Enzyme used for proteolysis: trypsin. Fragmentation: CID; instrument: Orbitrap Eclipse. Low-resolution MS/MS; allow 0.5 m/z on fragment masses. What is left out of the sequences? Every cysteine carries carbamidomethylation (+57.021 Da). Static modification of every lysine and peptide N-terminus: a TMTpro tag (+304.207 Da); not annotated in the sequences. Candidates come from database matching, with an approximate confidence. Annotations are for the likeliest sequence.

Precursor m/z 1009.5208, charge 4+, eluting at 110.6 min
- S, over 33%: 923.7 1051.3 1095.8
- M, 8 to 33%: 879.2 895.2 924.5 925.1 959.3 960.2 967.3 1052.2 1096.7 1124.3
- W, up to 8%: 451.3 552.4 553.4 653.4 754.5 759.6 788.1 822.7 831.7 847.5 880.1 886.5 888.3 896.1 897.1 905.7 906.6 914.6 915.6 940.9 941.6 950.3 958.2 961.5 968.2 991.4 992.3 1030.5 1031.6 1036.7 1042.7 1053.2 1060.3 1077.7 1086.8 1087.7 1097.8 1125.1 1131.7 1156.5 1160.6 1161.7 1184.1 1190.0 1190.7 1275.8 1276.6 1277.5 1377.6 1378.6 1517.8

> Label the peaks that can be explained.
451.3 [y1 +K], 552.4 [y2 +T], 653.4 [y3 +T], 754.5 [y4 +T], 1030.5 [y6 +FE], 895.2 [y13²⁺], 959.3 [y15²⁺ +AG], 847.5 [b5], 1031.6 [b7 +LA], 1160.6 [b8 +E], 1275.8 [b9 +D], 1517.8 [b11 +LE], 967.3 [b16²⁺], 1060.3 [b18²⁺ +SV], 1124.3 [b20²⁺ +AG], 1051.3 [b18-H2O²⁺], 923.7 [y14²⁺ or b15²⁺], 1095.8 [y18²⁺ or b19²⁺], 553.4 [y2 isotope], 1161.7 [b8 isotope], 1276.6 [b9 isotope]

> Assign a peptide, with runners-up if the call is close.
ENVSILAEDLEGSLASSVAGPNSESMIFETTTK - 99%

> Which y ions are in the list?
y1, y2, y3, y4, y6, y13 and y15.

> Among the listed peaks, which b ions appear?
b5, b7, b8, b9, b11, b16, b18 and b20.